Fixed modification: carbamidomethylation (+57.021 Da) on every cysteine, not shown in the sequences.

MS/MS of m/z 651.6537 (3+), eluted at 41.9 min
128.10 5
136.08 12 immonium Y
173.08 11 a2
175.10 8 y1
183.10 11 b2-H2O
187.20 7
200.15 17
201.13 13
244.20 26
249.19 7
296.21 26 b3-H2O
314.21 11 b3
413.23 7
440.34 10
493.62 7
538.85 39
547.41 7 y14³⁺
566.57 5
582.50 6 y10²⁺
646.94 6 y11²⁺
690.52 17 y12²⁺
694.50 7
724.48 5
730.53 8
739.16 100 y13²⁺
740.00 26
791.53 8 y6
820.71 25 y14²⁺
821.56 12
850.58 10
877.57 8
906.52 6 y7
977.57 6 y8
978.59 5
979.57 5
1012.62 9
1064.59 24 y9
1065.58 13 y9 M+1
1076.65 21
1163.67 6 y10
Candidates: {"VTLYPSEVSADEKETER": "99%"}
Precursor mass error: +0.9 ppm
Matched intensity: 54%
Backbone bonds with an ion: 10 of 16
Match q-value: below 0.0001
Organism: Toxoplasma gondii
Precursor neutral mass: 1951.939 Da

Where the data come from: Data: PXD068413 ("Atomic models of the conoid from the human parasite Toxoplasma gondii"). Sampled organism(s): Toxoplasma gondii. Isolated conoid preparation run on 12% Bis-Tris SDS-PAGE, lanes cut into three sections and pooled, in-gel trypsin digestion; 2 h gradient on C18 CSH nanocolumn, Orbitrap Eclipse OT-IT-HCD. Proteolysis: trypsin. The peptides were measured on Orbitrap Eclipse. Fragment masses are of low resolution, good to about 0.5 m/z.